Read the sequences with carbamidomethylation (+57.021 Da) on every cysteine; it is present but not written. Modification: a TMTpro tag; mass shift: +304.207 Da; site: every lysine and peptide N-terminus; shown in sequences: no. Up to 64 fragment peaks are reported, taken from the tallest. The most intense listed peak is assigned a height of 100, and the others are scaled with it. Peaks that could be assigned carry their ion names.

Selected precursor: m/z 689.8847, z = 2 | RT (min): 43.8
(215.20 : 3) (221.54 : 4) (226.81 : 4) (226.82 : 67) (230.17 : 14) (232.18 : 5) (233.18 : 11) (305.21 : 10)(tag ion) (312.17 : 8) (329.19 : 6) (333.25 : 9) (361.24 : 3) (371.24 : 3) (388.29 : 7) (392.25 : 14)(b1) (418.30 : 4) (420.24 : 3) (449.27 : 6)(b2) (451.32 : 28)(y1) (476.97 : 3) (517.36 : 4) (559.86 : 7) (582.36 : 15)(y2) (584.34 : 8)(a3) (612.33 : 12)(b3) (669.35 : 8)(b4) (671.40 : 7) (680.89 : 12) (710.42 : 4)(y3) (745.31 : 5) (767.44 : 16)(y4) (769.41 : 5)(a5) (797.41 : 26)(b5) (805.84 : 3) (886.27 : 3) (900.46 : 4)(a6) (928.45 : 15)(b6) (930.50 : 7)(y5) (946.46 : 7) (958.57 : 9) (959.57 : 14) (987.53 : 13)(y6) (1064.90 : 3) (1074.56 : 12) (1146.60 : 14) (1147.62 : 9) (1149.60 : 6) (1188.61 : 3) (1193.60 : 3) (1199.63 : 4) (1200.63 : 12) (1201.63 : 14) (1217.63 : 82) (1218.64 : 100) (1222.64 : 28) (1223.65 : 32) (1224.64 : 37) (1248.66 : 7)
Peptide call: SGYGQMK (prob. 99%)
Formula: C48[13C]14H101N11[15N]4O17S
Calculated monoisotopic mass: 1377.7572 Da
Precursor error: -1.7 ppm
Matched intensity: 25%
Source protein: Putative aminopeptidase (Bd0755, Q6MPT6)
Protein positions: 27-33
Protein's organism: Bdellovibrio bacteriovorus

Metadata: Taxon: Bdellovibrio bacteriovorus HD100. Sample details: strain: HD100 and K-12 MG1655; material: cell pellet; genotype: wild type; medium: Ca/HEPES buffer. The peptides result from digestion with trypsin. For these measurements the instrument was Orbitrap Fusion Lumos.